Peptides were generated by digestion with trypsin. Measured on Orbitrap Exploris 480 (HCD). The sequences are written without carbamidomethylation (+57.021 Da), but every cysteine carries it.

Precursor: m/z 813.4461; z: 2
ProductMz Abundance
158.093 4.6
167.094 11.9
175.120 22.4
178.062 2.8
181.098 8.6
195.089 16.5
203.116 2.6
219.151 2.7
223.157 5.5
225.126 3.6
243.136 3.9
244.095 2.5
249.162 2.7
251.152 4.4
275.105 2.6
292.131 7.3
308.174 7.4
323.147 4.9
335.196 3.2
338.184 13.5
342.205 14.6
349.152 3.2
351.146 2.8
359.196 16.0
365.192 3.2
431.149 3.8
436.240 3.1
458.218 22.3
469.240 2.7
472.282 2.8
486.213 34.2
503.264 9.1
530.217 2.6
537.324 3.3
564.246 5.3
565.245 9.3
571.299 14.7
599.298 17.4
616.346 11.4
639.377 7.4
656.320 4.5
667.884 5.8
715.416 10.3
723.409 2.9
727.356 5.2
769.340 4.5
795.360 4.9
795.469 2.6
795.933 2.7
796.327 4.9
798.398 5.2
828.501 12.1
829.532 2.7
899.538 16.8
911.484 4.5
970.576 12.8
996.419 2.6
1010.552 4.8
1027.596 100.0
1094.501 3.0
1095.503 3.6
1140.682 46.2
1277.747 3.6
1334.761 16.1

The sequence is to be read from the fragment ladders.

A neutral mass of 1624.878 Da follows from the precursor at m/z 813.4461 with charge 2+.

The y ladder begins at 19.018 (water plus a proton) and is read from the C-terminus:
y1 175.120: +156.102 = R
y 503.264: +328.144 = unidentified residues
y 616.346: +113.082 = L/I
y 715.416: +99.070 = V
y 828.501: +113.085 = L/I
y 899.538: +71.037 = A
y 970.576: +71.038 = A
y 1027.596: +57.020 = G
y 1140.682: +113.086 = L/I
y 1277.747: +137.065 = H
y 1334.761: +57.014 = G
Difference between MH+ and the last y ion: 291.12 = a gap, perhaps Q + Y

The b-ion series, read from the N-terminus, with a start of 1.007 (one proton):
b2 292.131: +291.124 = a gap, perhaps Q + Y
b3 349.152: +57.021 = G
b4 486.213: +137.061 = H
b5 599.298: +113.085 = L/I
b6 656.320: +57.022 = G
b7 727.356: +71.036 = A
b8 798.398: +71.042 = A
b9 911.484: +113.086 = L/I
b10 1010.552: +99.068 = V

What the steps support is <gap 291.124>GHLGAALVL<gap 328.144>R; they leave the rest open. I and L are not distinguished.

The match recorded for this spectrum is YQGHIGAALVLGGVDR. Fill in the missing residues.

291.124 = YQ (calculated 291.122)
328.144 = GGVD (calculated 328.138)
Whole peptide: calculated 1624.869 Da, measured 1624.878.

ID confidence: secure
Matched peaks:
158.09: y1-17
167.09: int GH-28
175.12: y1
195.09: int GH
223.16: int HI-28
251.15: int HI
275.11: b2-17
292.13: b2
308.17: int GHI
323.15: int QGH
349.15: b3
458.22: a4
486.21: b4
503.26: y5
571.30: a5
599.30: b5
616.35: y6
639.38: y13^2+
656.32: b6
667.88: y14^2+
715.42: y7
723.41: y15-17^2+
727.36: b7
798.40: b8
828.50: y8
899.54: y9
911.48: b9
970.58: y10
1010.55: b10
1027.60: y11
1140.68: y12
1277.75: y13
1334.76: y14